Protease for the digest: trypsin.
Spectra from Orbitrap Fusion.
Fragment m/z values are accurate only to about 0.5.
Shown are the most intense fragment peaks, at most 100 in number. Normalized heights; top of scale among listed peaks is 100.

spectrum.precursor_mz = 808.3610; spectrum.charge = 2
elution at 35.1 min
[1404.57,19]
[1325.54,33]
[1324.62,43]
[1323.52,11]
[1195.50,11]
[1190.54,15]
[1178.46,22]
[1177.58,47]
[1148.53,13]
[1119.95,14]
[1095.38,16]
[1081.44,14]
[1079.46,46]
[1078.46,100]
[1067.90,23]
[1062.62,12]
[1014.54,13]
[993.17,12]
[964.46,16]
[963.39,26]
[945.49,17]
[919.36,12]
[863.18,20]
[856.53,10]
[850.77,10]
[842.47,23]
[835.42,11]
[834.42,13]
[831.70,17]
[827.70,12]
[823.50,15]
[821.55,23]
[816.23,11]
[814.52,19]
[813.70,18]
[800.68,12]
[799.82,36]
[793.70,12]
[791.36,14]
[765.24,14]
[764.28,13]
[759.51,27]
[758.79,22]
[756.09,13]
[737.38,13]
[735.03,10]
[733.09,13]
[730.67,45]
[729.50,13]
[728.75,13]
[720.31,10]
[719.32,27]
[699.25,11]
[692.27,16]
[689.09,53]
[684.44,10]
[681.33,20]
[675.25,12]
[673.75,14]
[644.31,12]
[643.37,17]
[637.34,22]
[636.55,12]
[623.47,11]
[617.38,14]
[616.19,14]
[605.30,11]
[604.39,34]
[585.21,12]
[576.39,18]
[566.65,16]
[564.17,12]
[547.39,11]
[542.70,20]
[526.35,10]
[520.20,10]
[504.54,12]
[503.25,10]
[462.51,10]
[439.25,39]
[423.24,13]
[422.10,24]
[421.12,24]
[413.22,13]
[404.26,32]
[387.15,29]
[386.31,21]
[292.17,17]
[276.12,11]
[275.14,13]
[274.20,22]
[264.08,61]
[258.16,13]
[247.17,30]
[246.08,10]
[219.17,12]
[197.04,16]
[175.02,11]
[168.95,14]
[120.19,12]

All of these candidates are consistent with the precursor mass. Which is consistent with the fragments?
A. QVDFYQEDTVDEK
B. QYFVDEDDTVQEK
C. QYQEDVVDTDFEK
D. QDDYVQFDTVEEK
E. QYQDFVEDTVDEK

Best fit: B

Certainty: 0.99
Annotation: immonium F at 120.19, y2-H2O at 258.16, a2 at 264.08, b2-H2O at 274.20, b2 at 292.17, y3 at 404.26, b3 at 439.25, y4 at 503.25, b4-H2O at 520.20, y5 at 604.39, y5 isotope at 605.30, y6 at 719.32, y6 isotope at 720.31, b6-H2O at 764.28, precursor-H2O++ at 799.82, y7 at 834.42, y8-H2O at 945.49, y8 at 963.39, y8 isotope at 964.46, y9 at 1078.46, y9 isotope at 1079.46, b9-H2O at 1095.38, y10 at 1177.58, y10 isotope at 1178.46, b10-NH3 at 1195.50, y11 at 1324.62, y11 isotope at 1325.54